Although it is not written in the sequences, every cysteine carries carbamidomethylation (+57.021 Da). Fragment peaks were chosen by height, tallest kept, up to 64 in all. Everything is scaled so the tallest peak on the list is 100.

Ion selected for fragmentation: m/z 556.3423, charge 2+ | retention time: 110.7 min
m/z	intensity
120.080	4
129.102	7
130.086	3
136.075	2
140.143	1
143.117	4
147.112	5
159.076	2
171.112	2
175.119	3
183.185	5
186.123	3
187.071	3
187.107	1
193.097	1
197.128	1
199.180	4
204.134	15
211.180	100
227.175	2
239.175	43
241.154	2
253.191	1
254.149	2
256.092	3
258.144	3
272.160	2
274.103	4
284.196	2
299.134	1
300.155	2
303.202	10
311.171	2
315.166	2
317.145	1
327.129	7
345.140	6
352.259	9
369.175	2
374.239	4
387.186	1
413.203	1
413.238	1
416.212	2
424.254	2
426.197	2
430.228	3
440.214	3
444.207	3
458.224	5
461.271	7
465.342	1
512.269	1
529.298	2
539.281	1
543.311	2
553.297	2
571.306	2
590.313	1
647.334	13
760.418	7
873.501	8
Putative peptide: [+26.0157]-LVLLGESAVGK (prob. 0.85)
Backbone bonds with an ion: 9 of 10; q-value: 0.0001
Fragment ions: 147.112 y1 | 204.134 y2 | 303.202 y3 | 374.239 y4 | 461.271 y5 | 590.313 y6 | 647.334 y7 | 760.418 y8 | 873.501 y9 | 239.175 b2 | 352.259 b3 | 465.342 b4 | 129.102 y1-18 | 130.086 y1-17 | 186.123 y2-18 | 187.107 y2-17 | 315.166 y7-18(2+) | 211.180 a2 | 143.117 int LG-28 | 159.076 int SA | 171.112 int LG | 187.071 int GE | 199.180 int LL-28 | 227.175 int LL | 256.092 int GES-18 | 258.144 int SAV | 274.103 int GES | 284.196 int LLG | 300.155 int LGE | 345.140 int GESA | 387.186 int LGES | 413.238 int LLGE

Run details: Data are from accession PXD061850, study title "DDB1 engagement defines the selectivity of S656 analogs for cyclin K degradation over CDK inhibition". The analysed material came from Homo sapiens. Recorded for this sample: strain: OCI-AML5; material: cells. Digestion: trypsin. The spectra come from Q Exactive HF, and fragmentation was by HCD.